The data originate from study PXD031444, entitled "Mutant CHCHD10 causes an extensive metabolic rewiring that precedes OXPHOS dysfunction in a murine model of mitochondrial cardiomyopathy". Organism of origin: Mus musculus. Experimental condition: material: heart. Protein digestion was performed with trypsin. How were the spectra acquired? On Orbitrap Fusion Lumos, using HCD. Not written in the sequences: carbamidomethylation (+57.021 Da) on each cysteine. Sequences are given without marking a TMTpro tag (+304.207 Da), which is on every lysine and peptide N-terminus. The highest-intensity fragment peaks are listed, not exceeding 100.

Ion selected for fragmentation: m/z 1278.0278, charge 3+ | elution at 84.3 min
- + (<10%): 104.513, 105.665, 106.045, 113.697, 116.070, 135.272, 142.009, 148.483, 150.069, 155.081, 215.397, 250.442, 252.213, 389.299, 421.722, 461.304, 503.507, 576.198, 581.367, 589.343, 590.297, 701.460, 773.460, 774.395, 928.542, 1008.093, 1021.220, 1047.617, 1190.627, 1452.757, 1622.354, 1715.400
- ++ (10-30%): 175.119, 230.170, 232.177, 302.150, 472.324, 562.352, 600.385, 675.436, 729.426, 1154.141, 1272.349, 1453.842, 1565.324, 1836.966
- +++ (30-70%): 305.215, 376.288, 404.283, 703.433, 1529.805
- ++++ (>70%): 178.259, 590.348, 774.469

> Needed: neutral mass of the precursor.
It comes to 3831.062 Da, via (m/z − 1.00728) × 3.

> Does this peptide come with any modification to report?
No reportable modification.

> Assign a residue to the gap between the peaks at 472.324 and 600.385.
gap=128.061; residue=glutamine (Q); residue mass=128.059

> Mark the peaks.
175.119 (y1), 472.324 (y4), 600.385 (y5), 729.426 (y6), 581.367 (y7 2+), 1453.842 (y9), 1008.093 (y11 2+), 1154.141 (y13 2+), 1452.757 (y18 2+), 1529.805 (y20 2+), 1565.324 (y21 2+), 404.283 (b1), 461.304 (b2), 590.348 (b3), 703.433 (b4), 774.469 (b5), 928.542 (b7), 376.288 (a1), 562.352 (a3), 675.436 (a4), 1272.349 (parent-NH3 3+), 155.081 (PG internal), 302.150 (PGF internal), 305.215 (cleaved tag)

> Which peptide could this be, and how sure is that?
VGEIAPGFAYSEYEKEYEKEQALIR
Est. probability: 99%

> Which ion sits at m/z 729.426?
The peak at m/z 729.426 is y6: the last 6 residues (EQALIR), charge 1+.

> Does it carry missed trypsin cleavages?
Yes; the enzyme missed 2, after K15 and K19.

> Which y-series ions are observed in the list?
y1, y4, y5, y6, y7, y9, y11, y13, y18, y20 and y21.

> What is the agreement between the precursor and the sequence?
Calculated m/z 1278.0257 implies an error of +1.7 ppm.